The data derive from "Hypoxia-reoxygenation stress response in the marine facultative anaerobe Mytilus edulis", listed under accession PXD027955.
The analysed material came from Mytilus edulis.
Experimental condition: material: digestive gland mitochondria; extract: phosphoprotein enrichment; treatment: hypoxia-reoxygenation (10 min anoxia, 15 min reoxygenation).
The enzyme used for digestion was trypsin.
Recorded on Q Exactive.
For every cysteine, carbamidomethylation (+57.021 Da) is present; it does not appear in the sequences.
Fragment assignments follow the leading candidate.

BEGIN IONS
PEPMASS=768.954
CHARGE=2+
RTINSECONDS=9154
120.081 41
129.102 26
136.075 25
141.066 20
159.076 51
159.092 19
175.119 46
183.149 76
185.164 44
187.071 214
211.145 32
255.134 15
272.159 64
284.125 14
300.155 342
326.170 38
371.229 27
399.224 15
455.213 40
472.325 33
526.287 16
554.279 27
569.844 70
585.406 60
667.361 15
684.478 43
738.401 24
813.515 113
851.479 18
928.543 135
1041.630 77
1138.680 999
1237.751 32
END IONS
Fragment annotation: y1 at 175.119; y4 at 472.325; y5 at 585.406; y6 at 684.478; y7 at 813.515; y8 at 928.543; y9 at 1041.630; y10 at 1138.680; y10 2+ at 569.844; y11 at 1237.751; b2 at 187.071; b3 at 300.155; b4 at 399.224; a2 at 159.076; a3 at 272.159; a4 at 371.229; internal PL-CO at 183.149; internal PL at 211.145; internal PLD at 326.170; internal PLDE at 455.213; internal PLDEV at 554.279; internal PLDEVL at 667.361
Putative peptide: GELVPLDEVLALLR [near certain, 99%]
Mods: none | Calculated mass: 1535.8923 Da | Cleavages seen: 10 of 13 | Order taken from the database: G1-E2, A11-L13